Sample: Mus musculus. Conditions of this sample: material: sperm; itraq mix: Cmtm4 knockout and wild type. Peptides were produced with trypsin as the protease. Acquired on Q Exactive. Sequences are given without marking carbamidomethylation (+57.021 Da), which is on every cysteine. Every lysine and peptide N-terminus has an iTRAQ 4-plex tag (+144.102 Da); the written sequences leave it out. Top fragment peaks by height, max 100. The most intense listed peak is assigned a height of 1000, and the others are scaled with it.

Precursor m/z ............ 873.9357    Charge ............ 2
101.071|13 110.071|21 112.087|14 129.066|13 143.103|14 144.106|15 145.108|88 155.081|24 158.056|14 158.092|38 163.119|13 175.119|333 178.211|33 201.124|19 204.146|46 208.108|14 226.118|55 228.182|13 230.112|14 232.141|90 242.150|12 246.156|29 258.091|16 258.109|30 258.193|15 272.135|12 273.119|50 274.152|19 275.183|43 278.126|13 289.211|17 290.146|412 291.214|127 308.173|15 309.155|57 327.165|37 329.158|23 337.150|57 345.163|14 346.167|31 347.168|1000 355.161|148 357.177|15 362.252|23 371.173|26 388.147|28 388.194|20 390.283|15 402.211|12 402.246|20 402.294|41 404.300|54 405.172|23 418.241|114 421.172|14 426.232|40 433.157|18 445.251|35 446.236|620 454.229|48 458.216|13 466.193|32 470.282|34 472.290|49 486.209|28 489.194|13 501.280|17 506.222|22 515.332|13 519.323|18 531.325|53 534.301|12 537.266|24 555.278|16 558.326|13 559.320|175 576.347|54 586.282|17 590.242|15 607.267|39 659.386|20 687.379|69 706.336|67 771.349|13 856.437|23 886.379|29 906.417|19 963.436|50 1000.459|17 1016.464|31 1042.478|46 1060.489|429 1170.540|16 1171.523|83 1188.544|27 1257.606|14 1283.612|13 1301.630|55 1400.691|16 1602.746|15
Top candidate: SDVLQPGAEVTTDDR 99%
Molecular formula: C69[13C]3H119N20[15N]O29
Monoisotopic mass: 1745.8554 Da
Precursor error: +0.9 ppm
Explained intensity: 76%
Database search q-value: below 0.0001
Protein: SEC24 homolog C, COPII coat complex component (Sec24c, G3X972)
Location: 916-930
Precursor neutral mass: 1745.857 Da
Residues whose order the peaks leave open: A8-E9
Ion assignments: 101.071 Imm-Q | 112.087 Imm-R-NH3 | 129.066 internal-GA | 145.108 cleaved tag | 155.081 internal-PG | 158.092 y1-NH3 | 175.119 y1 | 201.124 internal-VT | 204.146 a1 | 226.118 internal-QP | 232.141 b1 | 242.150 internal-LQ | 258.109 internal-GAE | 272.135 y2-H2O | 273.119 y2-NH3 | 290.146 y2 | 329.158 b2-H2O | 347.168 b2 | 355.161 internal-PGAE | 357.177 internal-GAEV | 388.147 y3-NH3 | 405.172 y3 | 418.241 a3 | 433.157 internal-TTDD | 446.236 b3 | 454.229 internal-PGAEV | 489.194 y4-NH3 | 506.222 y4 | 531.325 a4 | 555.278 internal-PGAEVT | 559.320 b4 | 590.242 y5-NH3 | 607.267 y5 | 659.386 a5 | 687.379 b5 | 706.336 y6 | 906.417 y8 | 963.436 y9 | 1042.478 y10-H2O | 1060.489 y10 | 1170.540 y11-H2O | 1171.523 y11-NH3 | 1188.544 y11 | 1283.612 y12-H2O | 1301.630 y12 | 1400.691 y13